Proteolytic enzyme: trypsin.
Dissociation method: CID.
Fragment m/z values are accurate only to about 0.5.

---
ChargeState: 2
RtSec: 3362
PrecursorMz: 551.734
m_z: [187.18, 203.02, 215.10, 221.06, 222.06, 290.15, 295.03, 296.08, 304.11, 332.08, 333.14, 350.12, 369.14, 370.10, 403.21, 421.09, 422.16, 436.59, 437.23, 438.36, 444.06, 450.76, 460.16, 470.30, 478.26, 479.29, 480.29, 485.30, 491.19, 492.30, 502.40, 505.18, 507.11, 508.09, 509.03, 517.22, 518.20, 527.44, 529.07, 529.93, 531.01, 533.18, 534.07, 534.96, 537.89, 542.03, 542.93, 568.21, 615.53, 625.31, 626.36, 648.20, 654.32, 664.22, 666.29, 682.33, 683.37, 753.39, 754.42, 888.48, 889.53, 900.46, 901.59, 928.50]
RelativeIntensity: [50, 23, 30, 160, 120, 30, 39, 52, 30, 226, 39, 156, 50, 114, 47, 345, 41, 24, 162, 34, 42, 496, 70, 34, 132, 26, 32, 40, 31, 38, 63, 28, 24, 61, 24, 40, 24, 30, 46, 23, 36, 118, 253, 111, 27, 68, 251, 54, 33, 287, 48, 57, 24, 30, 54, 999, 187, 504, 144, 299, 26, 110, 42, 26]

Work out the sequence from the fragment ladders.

The precursor is at m/z 551.734, its charge is 2+, and its neutral mass is 1101.453 Da.

For the y series, read from the C-terminus and start from water plus a proton (19.018):
y2 290.15: +271.13 = a gap, perhaps D + R
y3 437.23: +147.08 = F
y4 568.21: +130.98 = M
y5 625.31: +57.10 = G
y6 682.33: +57.02 = G
y7 753.39: +71.06 = A
y8 900.46: +147.07 = F
Last y ion to MH+: 202.00 = a gap, perhaps A + M, or C + V, or D + S, or T + T

b series (read from the N-terminus; start 1.007, a proton):
b2 203.02: +202.01 = a gap, perhaps A + M, or C + V, or D + S, or T + T
b3 350.12: +147.10 = F
b4 421.09: +70.97 = A
b5 478.26: +57.17 = G
b7 666.29: +188.03 = a gap, perhaps G + M, or S + T
b9 928.50: +262.21 = a gap, perhaps D + F, or D + M(+15.99), or M + M, or V + Y
Difference between MH+ less water and the last b ion: 155.95 = R

Across the two ladders, b 928.50 to the complement of y 290.15: 115.18 = D

Sequence with mass gaps: [gap 202.01]FAGGMFDR.

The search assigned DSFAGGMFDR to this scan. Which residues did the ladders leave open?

The gap of 202.01 is DS, calculated 202.059.
Peptide mass: 1101.455 Da (calculated).

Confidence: confident
Annotation:
682.33  y(6)
753.39  y(7)
450.76  y(8)(2+)
421.09  b(4)
625.31  y(5)
542.93  prec-18(2+)
332.08  b(3)-18
683.37  y(6) isotope
437.23  y(3)
350.12  b(3)
754.42  y(7) isotope
478.26  b(5)
900.46  y(8)
460.16  b(5)-18
648.20  b(7)-18
568.21  y(4)
666.29  b(7)
626.36  y(5) isotope
403.21  b(4)-18
901.59  y(8) isotope
422.16  b(4) isotope
517.22  b(6)-18
438.36  y(3) isotope
664.22  y(6)-18
290.15  y(2)
479.29  b(5) isotope
928.50  b(9)
203.02  b(2)